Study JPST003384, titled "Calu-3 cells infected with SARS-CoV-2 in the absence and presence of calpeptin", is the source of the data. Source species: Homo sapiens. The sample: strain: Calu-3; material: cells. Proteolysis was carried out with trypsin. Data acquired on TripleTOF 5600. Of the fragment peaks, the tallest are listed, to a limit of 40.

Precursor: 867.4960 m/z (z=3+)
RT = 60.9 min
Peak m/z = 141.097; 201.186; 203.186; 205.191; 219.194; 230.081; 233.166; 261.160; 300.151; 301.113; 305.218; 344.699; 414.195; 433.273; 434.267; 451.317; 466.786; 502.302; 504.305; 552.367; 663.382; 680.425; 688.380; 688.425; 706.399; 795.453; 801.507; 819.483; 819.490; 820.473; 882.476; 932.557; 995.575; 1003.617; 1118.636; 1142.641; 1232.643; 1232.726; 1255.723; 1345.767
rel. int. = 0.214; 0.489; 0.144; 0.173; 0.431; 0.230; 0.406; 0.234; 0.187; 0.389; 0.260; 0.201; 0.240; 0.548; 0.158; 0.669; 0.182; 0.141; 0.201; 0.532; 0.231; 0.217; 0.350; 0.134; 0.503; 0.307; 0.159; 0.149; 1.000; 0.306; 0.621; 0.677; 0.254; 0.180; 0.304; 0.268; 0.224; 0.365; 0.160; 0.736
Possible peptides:
#1 [iTRAQ8plex]-QATTIIADNIIFLSDQTK[iTRAQ8plex] (confidence 99%)
Monoisotopic mass: 2599.4682 Da
Error: -0.8 ppm
Intensity explained: 65%
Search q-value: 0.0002
Taxon: Homo sapiens
Neutral mass: 2599.466 Da
Order not shown by the fragments: N9-I10
Annotation:
b5	819.49
b10	1345.77
b6	932.56
y1	451.32
y5	882.48
b1	433.27
y2	552.37
b4	706.40
IF-CO internal	233.17
ADN internal	301.11
b4-H2O	688.38
y4	795.45
b8	1118.64
y7	1142.64
y6	995.58
IF internal	261.16
y3	680.43
b2	504.31
b7	1003.62
y8	1255.72